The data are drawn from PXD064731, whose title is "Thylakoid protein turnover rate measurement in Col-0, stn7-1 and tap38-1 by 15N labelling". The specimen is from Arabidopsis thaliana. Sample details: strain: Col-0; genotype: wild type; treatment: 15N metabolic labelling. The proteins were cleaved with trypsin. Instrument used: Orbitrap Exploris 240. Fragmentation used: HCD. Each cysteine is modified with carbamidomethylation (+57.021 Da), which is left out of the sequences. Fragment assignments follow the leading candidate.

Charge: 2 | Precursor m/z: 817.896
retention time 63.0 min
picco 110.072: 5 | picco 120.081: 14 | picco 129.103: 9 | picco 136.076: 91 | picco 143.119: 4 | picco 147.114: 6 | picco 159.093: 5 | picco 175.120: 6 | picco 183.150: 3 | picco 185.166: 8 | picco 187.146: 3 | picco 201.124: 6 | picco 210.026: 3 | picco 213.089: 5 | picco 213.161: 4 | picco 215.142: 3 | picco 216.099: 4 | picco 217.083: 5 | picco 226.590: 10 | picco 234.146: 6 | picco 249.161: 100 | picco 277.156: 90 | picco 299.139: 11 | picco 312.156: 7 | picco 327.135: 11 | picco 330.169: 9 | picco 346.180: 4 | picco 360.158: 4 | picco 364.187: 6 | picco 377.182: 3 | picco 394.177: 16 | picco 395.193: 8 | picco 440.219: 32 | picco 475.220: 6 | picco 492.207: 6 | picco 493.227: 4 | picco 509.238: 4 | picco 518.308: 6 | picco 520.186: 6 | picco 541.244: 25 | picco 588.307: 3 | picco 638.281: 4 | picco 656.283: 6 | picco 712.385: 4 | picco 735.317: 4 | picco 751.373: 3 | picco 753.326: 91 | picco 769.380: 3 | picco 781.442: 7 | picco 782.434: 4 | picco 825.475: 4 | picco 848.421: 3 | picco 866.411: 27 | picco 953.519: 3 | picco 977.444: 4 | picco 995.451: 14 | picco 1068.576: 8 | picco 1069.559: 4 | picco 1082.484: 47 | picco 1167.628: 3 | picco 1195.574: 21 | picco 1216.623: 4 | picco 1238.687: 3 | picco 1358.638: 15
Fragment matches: 147.114 -> y(1) | 234.146 -> y(2) | 394.177 -> y(3) | 541.244 -> y(4) | 753.326 -> y(6) | 866.411 -> y(7) | 995.451 -> y(8) | 1082.484 -> y(9) | 1195.574 -> y(10) | 1358.638 -> y(11) | 277.156 -> b(2) | 440.219 -> b(3) | 769.380 -> b(6) | 129.103 -> y(1)-H2O | 735.317 -> y(6)-H2O | 977.444 -> y(8)-H2O | 751.373 -> b(6)-H2O | 249.161 -> a(2) | 201.124 -> internal LS | 213.089 -> internal PD | 217.083 -> internal SE | 299.139 -> internal YY-CO | 312.156 -> internal LSE-H2O | 327.135 -> internal YY | 330.169 -> internal LSE | 346.180 -> internal YLS-H2O | 360.158 -> internal PDF | 364.187 -> internal YLS | 493.227 -> internal YLSE | 520.186 -> internal PDFC | 120.081 -> immonium F | 136.076 -> immonium Y
Possible peptides:
1) IYYLSELPDFCSK: near certain, 99%
Formula: C76H111N15O23S
Intensity explained: 82%
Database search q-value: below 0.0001
Order taken from the database: I1-Y2, P8-D9